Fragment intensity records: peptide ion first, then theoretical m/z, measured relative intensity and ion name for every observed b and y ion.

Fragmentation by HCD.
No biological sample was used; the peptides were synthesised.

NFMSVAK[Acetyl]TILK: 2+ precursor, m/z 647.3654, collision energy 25
147.113 8 y1
260.197 7 y2
262.119 68 b2
373.281 3 y3
393.159 42 b3
474.329 11 y4
480.191 12 b4
516.810 11 y9(2+)
579.260 3 b5
590.344 5 y10(2+)
644.434 21 y5
650.297 3 b6
715.471 65 y6
814.540 32 y7
820.402 2 b7
901.572 100 y8
921.450 1 b8
1032.612 98 y9
1147.618 2 b10

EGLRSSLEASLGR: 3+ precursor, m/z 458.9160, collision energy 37
175.119 35 y1
216.632 2 y4(2+)
232.140 52 y2
345.224 38 y3
432.257 91 y4
456.257 4 b4
503.294 100 y5
538.296 3 y10(2+)
543.289 3 b5
572.304 2 b11(2+)
594.838 3 y11(2+)
623.349 7 y12(2+)
630.321 30 b6
632.336 53 y6
743.405 25 b7
745.420 4 y7
872.447 18 b8
919.484 3 y9
943.484 2 b9

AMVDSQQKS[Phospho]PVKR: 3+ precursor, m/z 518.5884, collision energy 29
175.119 11 y1
203.085 37 b2
302.153 3 b3
303.214 5 y2
499.335 17 y4
569.292 28 y9(2+)
626.806 46 y10(2+)
666.333 4 y5
676.340 100 y11(2+)
741.860 13 y12(2+)
794.428 3 y6

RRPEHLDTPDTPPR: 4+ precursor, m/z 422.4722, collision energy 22
175.119 5 y1
185.116 17 y3(2+)
235.640 6 y4(2+)
272.172 14 y2
302.163 13 b7(3+)
335.846 19 b8(3+)
338.686 5 b5(2+)
341.680 31 y6(2+)
368.197 2 b9(3+)
369.224 64 y3
392.203 5 y7(2+)
395.228 3 b6(2+)
406.539 29 b10(3+)
440.221 21 b11(3+)
452.741 59 b7(2+)
470.272 35 y4
503.265 100 b8(2+)
585.299 18 y5
609.305 62 b10(2+)
659.829 9 b11(2+)
682.352 8 y6

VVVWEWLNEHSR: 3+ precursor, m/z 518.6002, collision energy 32
175.119 13 y1
199.144 100 b2
262.151 17 y2
298.213 8 b3
321.651 5 y5(2+)
378.193 8 y6(2+)
399.210 25 y3
471.233 33 y7(2+)
528.253 18 y4
535.754 21 y8(2+)
628.794 46 y9(2+)
642.295 76 y5
678.328 19 y10(2+)
727.862 4 y11(2+)
755.379 59 y6
941.459 90 y7
1070.501 79 y8
1256.581 10 y9

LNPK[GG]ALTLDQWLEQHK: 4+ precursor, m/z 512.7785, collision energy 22
147.113 2 y1
228.134 30 b2
284.166 15 b4(2+)
319.685 3 b5(2+)
376.227 5 b6(2+)
399.540 2 y9(3+)
412.230 2 y3
420.722 1 y6(2+)
426.751 1 b7(2+)
433.223 4 y10(3+)
470.917 3 y11(3+)
484.751 3 y7(2+)
541.273 5 y4
542.265 13 y8(2+)
567.325 2 b4
575.309 2 y13(3+)
598.807 17 y9(2+)
607.660 100 y14(3+)
638.362 5 b5
645.674 8 y15(3+)
649.330 54 y10(2+)
654.357 6 y5
705.872 13 y11(2+)
741.391 23 y12(2+)
751.446 2 b6
840.436 3 y6
1083.522 2 y8

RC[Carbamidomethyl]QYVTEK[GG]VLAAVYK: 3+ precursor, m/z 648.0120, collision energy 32
147.113 26 y1
223.102 2 b3(2+)
304.634 6 b4(2+)
310.176 61 y2
317.139 6 b2
354.168 7 b5(2+)
404.692 12 b6(2+)
409.245 13 y3
445.198 40 b3
480.282 26 y4
503.308 17 y8(2+)
551.319 47 y5
567.830 3 y9(2+)
590.282 14 b8(2+)
608.261 74 b4
618.353 7 y10(2+)
639.817 5 b9(2+)
664.403 99 y6
707.329 100 b5
763.471 76 y7
767.396 4 b12(2+)
808.377 50 b6
816.930 4 b13(2+)
937.420 70 b7
1005.609 24 y8
1134.652 15 y9
1179.557 6 b8
1235.699 19 y10

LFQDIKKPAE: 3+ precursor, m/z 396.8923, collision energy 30
148.060 18 y1
219.098 6 y2
261.160 9 b2
286.674 3 y5(2+)
316.150 46 y3
343.216 27 y6(2+)
389.218 2 b3
400.729 6 y7(2+)
444.245 36 y4
464.759 32 y8(2+)
504.245 7 b4
538.293 100 y9(2+)
572.340 37 y5
685.424 13 y6
800.451 40 y7
928.510 4 y8

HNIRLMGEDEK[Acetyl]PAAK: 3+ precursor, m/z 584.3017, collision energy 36
147.113 85 y1
218.150 59 y2
252.109 32 b2
261.151 20 b4(2+)
289.187 12 y3
365.193 6 b3
383.213 9 b6(2+)
386.240 100 y4
533.759 55 b9(2+)
556.345 7 y5
598.280 73 b10(2+)
634.378 7 b5
683.333 96 b11(2+)
750.398 35 y13(2+)
765.419 7 b6
767.378 11 b13(2+)
807.419 79 y14(2+)
929.457 32 y8
951.483 12 b8
986.479 11 y9
1066.510 24 b9
1195.552 45 b10
1230.604 7 y11
1365.658 11 b11

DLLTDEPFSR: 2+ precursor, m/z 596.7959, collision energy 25
175.119 2 y1
229.118 83 b2
262.151 2 y2
342.202 25 b3
409.219 1 y3
426.198 3 y7(2+)
443.250 11 b4
482.740 25 y8(2+)
506.272 33 y4
558.277 2 b5
635.315 23 y5
687.320 3 b6
750.342 45 y6
851.389 100 y7
964.473 32 y8

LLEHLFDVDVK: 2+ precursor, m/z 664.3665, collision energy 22
147.113 33 y1
227.175 23 b2
246.181 100 y2
361.208 9 y3
460.277 29 y4
486.761 30 y8(2+)
493.277 13 b4
551.282 38 y9(2+)
575.304 9 y5
606.361 27 b5
607.824 21 y10(2+)
722.372 29 y6
835.456 20 y7
868.456 17 b7
972.515 19 y8
1082.552 79 b9
1101.557 23 y9
1181.620 15 b10

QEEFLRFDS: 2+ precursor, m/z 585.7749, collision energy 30
106.050 14 y1
221.077 12 y2
258.108 14 b2
368.145 4 y3
387.151 7 b3
392.703 5 y6(2+)
475.740 3 b7(2+)
524.246 100 y4
533.254 16 b8(2+)
637.330 57 y5
784.399 50 y6
803.405 3 b6
913.441 62 y7
1042.484 9 y8

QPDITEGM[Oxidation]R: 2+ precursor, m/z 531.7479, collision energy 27
175.119 4 y1
305.137 2 y5(2+)
322.154 2 y2
361.679 2 y6(2+)
379.176 25 y3
419.192 2 y7(2+)
467.719 5 y8(2+)
508.218 35 y4
609.266 100 y5
722.350 6 y6
837.377 13 y7
934.430 1 y8

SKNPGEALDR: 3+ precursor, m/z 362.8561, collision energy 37
175.119 100 y1
202.119 3 y3(2+)
214.119 2 b4(2+)
216.134 47 b2
290.146 43 y2
330.177 48 b3
403.230 45 y3
474.267 51 y4
484.251 4 b5
603.310 12 y5
613.294 2 b6
660.331 7 y6
757.384 5 y7